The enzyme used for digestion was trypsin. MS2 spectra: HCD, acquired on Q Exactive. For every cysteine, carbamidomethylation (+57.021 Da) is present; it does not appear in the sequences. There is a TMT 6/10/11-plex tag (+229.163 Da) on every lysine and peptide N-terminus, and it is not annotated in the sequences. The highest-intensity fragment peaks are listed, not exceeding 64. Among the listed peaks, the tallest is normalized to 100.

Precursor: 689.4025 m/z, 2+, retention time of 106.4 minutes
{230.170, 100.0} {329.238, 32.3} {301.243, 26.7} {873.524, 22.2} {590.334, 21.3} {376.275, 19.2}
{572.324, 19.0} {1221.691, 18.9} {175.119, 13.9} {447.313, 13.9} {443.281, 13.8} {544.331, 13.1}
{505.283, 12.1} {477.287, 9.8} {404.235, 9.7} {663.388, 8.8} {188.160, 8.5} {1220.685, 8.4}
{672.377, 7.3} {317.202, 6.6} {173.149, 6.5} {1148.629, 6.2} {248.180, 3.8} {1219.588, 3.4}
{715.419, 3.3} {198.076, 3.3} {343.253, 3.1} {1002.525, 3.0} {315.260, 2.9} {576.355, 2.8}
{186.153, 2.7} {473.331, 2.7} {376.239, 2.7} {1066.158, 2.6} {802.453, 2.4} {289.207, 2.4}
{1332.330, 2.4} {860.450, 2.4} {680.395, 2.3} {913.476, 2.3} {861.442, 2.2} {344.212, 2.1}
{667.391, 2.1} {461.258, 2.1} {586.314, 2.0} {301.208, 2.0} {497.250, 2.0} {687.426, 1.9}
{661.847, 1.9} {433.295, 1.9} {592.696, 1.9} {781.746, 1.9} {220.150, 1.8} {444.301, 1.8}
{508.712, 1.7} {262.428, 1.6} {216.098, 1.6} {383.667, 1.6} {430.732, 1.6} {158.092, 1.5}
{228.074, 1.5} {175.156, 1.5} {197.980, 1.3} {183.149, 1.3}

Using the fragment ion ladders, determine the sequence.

Since the precursor at m/z 689.4025 has charge 2+, its neutral mass is 1376.790 Da.

y series from the C-terminal end, starting value H2O + H+ (19.018):
y1 376.275: +357.257 = K(+229.16)
y2 447.313: +71.038 = A
y3 576.355: +129.042 = E
y4 663.388: +87.033 = S
y6 873.524: +210.136 = maybe L/I + P; order not shown
From the end of the y ladder to the whole peptide (MH+): 504.27 = maybe F + Q, or M(+15.99) + Q, after taking off the terminal +229.16; order not shown

Stepping through the b ions from the N-terminus, beginning from a proton (1.007):
b1 317.202: +316.195 = S with the terminal +229.16
b2 404.235: +87.033 = S
b3 505.283: +101.048 = T
b5 715.419: +210.136 = maybe L/I + P; order not shown
b6 802.453: +87.034 = S
b8 1002.525: +200.072 = maybe A + E; order not shown
Whole peptide (MH+, less water) minus the last b ion: 357.26 = K(+229.16)

These steps get as far as SST<gap 210.136>SEAK, leaving the gaps open.

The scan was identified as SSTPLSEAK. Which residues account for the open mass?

Gap 210.136 -> PL (210.137)
Total: 1376.792 Da calculated, 1376.790 Da from the precursor.

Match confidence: secure, 99%
Fragment annotation: 230.170: intact tag | 873.524: y6 | 376.275: y1 | 447.313: y2 | 505.283: b3 | 477.287: a3 | 404.235: b2 | 663.388: y4 | 317.202: b1 | 715.419: b5 | 1002.525: b8 | 576.355: y3 | 376.239: a2 | 802.453: b6 | 289.207: a1 | 680.395: p-H2O++ | 913.476: b7-H2O | 687.426: a5